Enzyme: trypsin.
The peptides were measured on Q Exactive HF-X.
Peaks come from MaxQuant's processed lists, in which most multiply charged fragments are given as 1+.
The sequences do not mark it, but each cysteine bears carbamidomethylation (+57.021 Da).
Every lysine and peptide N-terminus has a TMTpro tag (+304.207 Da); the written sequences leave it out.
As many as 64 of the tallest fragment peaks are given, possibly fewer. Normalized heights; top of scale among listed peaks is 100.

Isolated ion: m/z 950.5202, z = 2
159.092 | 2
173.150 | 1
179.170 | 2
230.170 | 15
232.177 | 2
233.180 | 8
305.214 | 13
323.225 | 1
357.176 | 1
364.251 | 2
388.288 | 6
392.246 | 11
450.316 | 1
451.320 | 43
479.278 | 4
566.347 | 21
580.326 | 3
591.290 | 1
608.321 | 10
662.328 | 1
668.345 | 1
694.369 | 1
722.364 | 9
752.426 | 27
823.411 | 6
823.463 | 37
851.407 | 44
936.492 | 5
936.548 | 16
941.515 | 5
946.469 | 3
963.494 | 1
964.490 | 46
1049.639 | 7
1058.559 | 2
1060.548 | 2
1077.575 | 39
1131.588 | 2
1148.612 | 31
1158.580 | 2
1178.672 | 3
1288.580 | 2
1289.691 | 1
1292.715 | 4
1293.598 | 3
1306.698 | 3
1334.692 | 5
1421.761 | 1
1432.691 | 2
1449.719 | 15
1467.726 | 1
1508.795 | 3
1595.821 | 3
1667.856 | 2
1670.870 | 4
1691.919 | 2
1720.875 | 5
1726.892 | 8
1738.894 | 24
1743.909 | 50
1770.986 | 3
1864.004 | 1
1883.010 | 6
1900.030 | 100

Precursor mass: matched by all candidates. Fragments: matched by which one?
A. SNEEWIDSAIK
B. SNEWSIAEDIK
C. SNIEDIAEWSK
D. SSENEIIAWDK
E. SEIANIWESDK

D
Matches (b and y ions) = 4 for A, 4 for B, 4 for C, 20 for D and 6 for E.

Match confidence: 99%
Annotated peaks:
y1: 451.32
y2: 566.35
y3: 752.43
y4: 823.46
y5: 936.55
y6: 1049.64
y7: 1178.67
y8: 1292.72
y9: 1421.76
y10: 1508.80
b1: 392.25
b2: 479.28
b3: 608.32
b4: 722.36
b5: 851.41
b6: 964.49
b7: 1077.58
b8: 1148.61
b9: 1334.69
b10: 1449.72
b7-NH3: 1060.55
b8-NH3: 1131.59
b10-NH3: 1432.69
a1: 364.25
a3: 580.33
a4: 694.37
a5: 823.41
a6: 936.49
a9: 1306.70
precursor-H2O^2: 941.52
precursor: 1900.03
internal-NEI: 357.18
imm. W: 159.09
whole tag: 305.21